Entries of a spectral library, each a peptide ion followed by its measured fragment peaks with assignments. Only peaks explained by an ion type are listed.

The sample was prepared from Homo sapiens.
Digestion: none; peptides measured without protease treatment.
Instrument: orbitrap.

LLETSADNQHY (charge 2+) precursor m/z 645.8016
1290.59,574 "prec+"; 1177.51,793 "y10+"; 1064.42,3967 "y9+"; 1047.41,993 "y9-NH3+"
1046.42,1860 "y9-H2O+"; 935.38,4543 "y8+"; 918.36,177 "y8-NH3+"; 917.37,351 "y8-H2O+"
834.34,3223 "y7+"; 816.32,421 "y7-H2O+"; 747.30,1790 "y6+"; 676.27,2083 "y5+"
659.24,179 "y5-NH3+"; 561.25,863 "y4+"; 544.21,175 "y4-NH3+"; 447.20,181 "y3+"
430.17,757 "y3-NH3+"; 356.22,557 "b3+"; 319.14,3137 "y2+"; 301.13,349 "y2-H2O+"
243.13,464 "int. LE"; 231.10,194 "int. ET"; 227.18,4502 "b2+"; 215.14,590 "int. LE-CO"
213.09,463 "int. ET-H2O"; 199.18,10000 "a2+"; 136.08,508 "immonium Y"; 110.07,1013 "immonium H"
Confidence: firm, 99%

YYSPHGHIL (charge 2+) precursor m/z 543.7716
1086.54,908 "prec+"; 923.48,544 "y8+"; 842.36,1017 "b7+"; 814.36,669 "a7+"
760.41,2683 "y7+"; 742.40,622 "y7-H2O+"; 673.38,3140 "y6+"; 576.32,2712 "y5+"
445.23,603 "int. HGHI"; 439.27,1031 "y4+"; 429.20,875 "int. PHGH"; 414.16,378 "b3+"
382.25,664 "y3+"; 332.15,475 "int. HGH"; 327.13,2006 "b2+"; 322.15,241 "int. SPH"
308.17,694 "int. GHI"; 299.14,6860 "a2+"; 251.15,358 "int. HI"; 251.10,360 "int. YS"
245.19,507 "y2+"; 235.12,250 "int. PH"; 195.09,917 "int. HG"; 136.08,10000 "immonium Y"
132.10,340 "y1+"; 110.07,415 "immonium H"; 86.10,3706 "immonium L/I"
Confidence: firm, 99%